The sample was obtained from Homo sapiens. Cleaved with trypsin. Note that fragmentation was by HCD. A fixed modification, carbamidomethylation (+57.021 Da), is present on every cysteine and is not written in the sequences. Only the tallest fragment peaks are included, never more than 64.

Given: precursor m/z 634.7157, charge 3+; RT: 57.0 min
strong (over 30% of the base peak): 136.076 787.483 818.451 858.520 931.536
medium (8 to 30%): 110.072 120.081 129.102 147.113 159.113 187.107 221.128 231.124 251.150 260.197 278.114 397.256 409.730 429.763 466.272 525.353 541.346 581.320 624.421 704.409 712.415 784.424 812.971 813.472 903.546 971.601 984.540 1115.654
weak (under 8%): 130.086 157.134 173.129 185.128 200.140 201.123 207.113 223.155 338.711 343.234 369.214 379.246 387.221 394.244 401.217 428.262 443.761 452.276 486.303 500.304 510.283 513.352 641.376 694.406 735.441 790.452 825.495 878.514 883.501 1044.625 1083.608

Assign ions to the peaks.
m/z 147.113: y1 +K
m/z 260.197: y2 +L
m/z 397.256: y3 +H
m/z 525.353: y4 +K
m/z 624.421: y5 +V
m/z 787.483: y6 +Y
m/z 394.244: y6++
m/z 858.520: y7 +A
m/z 429.763: y7++
m/z 971.601: y8 +L
m/z 486.303: y8++
m/z 428.262: b4
m/z 541.346: b5 +L
m/z 704.409: b6 +Y
m/z 818.451: b7 +N
m/z 409.730: b7++
m/z 931.536: b8 +L
m/z 466.272: b8++
m/z 1044.625: b9 +L
m/z 1115.654: b10 +A
m/z 878.514: b15++
m/z 129.102: y1-H2O
m/z 130.086: y1-NH3
m/z 379.246: y3-H2O
m/z 401.217: b7-NH3++
m/z 812.971: b14-H2O++
m/z 513.352: a5
m/z 790.452: a7
m/z 903.546: a8
m/z 157.134: int LA-CO
m/z 185.128: int LA
m/z 223.155: int HL-CO
m/z 251.150: int HL
m/z 278.114: int YN
m/z 110.072: Imm-H
m/z 136.076: Imm-Y
m/z 813.472: b14-H2O++ isotope

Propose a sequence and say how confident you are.
SRLALYNLLAYVKHLK
Match confidence: almost certain
Alternative assignments: nothing close

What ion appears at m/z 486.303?
m/z 486.303 is identified as y8++, representing the last 8 residues (LAYVKHLK), charge 2+.

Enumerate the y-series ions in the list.
y1, y2, y3, y4, y5, y6, y7 and y8.

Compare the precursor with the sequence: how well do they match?
The error is +0.1 ppm, given a calculated m/z of 634.7156.

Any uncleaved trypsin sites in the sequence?
2, namely after R2 and K13.